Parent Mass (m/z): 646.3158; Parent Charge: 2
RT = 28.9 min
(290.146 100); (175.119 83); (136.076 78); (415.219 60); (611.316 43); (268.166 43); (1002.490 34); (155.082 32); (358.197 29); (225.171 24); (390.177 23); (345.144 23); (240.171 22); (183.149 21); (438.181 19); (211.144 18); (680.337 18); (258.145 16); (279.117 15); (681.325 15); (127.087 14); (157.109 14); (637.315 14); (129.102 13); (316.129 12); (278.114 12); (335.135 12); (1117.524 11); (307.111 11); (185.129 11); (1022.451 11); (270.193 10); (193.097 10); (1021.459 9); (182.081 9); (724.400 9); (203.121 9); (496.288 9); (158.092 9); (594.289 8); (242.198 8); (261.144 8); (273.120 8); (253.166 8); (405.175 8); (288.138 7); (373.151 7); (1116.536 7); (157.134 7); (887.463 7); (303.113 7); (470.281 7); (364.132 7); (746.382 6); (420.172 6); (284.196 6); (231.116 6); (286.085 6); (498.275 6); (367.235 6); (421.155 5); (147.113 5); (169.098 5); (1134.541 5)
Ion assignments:
m/z 136.076: immonium Y
m/z 157.109: y1-H2O
m/z 158.092: y1-NH3
m/z 175.119: y1
m/z 183.149: internal LP-CO
m/z 211.144: internal LP
m/z 242.198: a2
m/z 253.166: b2-NH3
m/z 270.193: b2
m/z 273.120: y2-NH3
m/z 290.146: y2
m/z 405.175: y3
m/z 496.288: b4
m/z 594.289: b5-NH3
m/z 611.316: b5
m/z 637.315: parent-H2O²⁺
m/z 681.325: y5
m/z 724.400: b6
m/z 887.463: b7
m/z 1002.490: b8
m/z 1022.451: y8
m/z 1117.524: b9
Peptide candidates: {"RLPEDLYN(deam)DR": "near certain"}
Theoretical neutral mass: 1290.6204 Da | Precursor error: -2.6 ppm | Intensity explained: 48% | Source protein: Cytochrome b-c1 complex subunit 7 (Uqcrb, Q9D855) | Observed mass: 1290.617 Da | Order not shown by the fragments: R1-L2, P3-E4

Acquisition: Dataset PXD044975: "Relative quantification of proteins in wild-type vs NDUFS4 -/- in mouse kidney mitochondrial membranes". The biological material was derived from Mus musculus. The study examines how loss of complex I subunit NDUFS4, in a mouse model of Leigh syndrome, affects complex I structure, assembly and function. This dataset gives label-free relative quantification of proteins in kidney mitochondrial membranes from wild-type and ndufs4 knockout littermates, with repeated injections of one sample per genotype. Enzyme: trypsin. Mass spectrometer: Q Exactive HF. Fragmentation method: HCD.